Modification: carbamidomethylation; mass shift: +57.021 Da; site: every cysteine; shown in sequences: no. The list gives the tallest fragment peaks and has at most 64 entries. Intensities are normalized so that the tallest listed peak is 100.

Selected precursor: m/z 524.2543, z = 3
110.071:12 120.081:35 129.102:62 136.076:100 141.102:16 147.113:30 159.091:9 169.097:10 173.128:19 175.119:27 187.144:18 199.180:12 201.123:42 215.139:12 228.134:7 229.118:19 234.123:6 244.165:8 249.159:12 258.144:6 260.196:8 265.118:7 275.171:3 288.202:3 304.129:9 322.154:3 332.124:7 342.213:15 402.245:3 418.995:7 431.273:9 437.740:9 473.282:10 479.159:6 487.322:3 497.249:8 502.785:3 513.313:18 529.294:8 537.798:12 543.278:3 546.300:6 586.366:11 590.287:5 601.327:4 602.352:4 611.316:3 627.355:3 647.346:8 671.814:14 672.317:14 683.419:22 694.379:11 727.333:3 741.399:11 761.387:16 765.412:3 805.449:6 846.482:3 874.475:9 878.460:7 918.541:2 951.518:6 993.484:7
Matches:
1. EGYM(+15.99)SLLNTDQKR | high
Elemental formula: C65H107N19O24S
Mass error: -2.9 ppm
Cleavages seen: 8 of 12
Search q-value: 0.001
Peak identities:
ion	m/z
Imm-Y	136.076
y1+	175.119
y6+	761.387
y9++	537.798
y7++	437.740
y3+	431.273
y7+	874.475
y5+	647.346
b3-H2O+	332.124
b4-H2O+	479.159
y4+	546.300
y10++	611.316

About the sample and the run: The protease used was trypsin. Data acquired on Q Exactive HF.